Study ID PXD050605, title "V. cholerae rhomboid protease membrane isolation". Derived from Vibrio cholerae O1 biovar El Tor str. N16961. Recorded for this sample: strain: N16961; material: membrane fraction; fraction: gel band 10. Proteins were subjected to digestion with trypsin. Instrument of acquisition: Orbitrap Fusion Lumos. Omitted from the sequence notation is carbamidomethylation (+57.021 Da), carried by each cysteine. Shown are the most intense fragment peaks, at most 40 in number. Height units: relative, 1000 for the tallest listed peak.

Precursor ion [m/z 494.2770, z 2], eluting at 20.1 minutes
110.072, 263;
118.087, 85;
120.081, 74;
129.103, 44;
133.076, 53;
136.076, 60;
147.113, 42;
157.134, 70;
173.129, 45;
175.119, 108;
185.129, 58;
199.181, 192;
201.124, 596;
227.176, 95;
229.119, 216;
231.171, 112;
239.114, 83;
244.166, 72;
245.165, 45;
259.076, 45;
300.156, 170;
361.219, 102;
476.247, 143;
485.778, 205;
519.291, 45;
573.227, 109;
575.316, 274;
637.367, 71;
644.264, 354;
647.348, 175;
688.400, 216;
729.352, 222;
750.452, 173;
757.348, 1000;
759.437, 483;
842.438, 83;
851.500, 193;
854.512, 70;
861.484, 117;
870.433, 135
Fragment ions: 175.12 (y1), 201.12 (a2), 229.12 (b2), 300.16 (b3), 361.22 (y3), 476.25 (y4), 575.32 (y5), 688.40 (y6), 759.44 (y7), 854.51 (y8-H2O)
Proposed peptide: DIALVDVSR
Assignment confidence: very high, 99%
Other possibilities: none close
Molecular formula: C42H74N12O15 | Error: -0.2 ppm | Explained intensity: 36% | Source protein: Retropepsin-like aspartic endopeptidase domain-containing protein (VC_1162, Q9KSU4) | Residues: 229-237 | Protein's organism: Vibrio cholerae | Measured neutral mass: 986.539 Da | Stretches of unproven order: D1-I2, V7-S8